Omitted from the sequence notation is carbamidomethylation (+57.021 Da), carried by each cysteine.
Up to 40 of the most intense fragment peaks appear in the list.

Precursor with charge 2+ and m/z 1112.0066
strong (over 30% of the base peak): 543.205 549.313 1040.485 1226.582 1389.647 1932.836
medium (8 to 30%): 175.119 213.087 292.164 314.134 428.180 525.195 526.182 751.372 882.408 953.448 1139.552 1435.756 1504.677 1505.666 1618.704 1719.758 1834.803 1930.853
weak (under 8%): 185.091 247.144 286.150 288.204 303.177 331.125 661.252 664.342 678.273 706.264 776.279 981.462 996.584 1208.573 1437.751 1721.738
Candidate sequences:
#1 YKPDTNDYSVSAMSDFVQR (0.99)
Mods: none
Theoretical neutral mass: 2221.9950 Da
Share of listed intensity explained: 79%
Cleavages seen: 16 of 18
Fragment annotation: {"y9": 1040.485, "y11": 1226.582, "y12": 1389.647, "y4": 549.313, "PDTND internal": 543.205, "y10": 1139.552, "y8": 953.448, "y6": 751.372, "y7": 882.408, "PD internal": 213.087, "y1": 175.119, "y16": 1834.803, "PDT internal": 314.134, "y15": 1719.758, "y13": 1504.677, "y14": 1618.704, "PDTN internal": 428.180, "b2": 292.164, "y2": 303.177, "y5": 664.342, "PD-28 internal": 185.091, "y11-18": 1208.573, "DTN internal": 331.125, "PDTNDY internal": 706.264, "y2-17": 286.150, "FV internal": 247.144}

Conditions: Sample origin: Schistosoma mansoni. Conditions of this sample: material: male head; time: adult, 45 days after mouse infection; sex: male. Proteins were proteolysed with trypsin.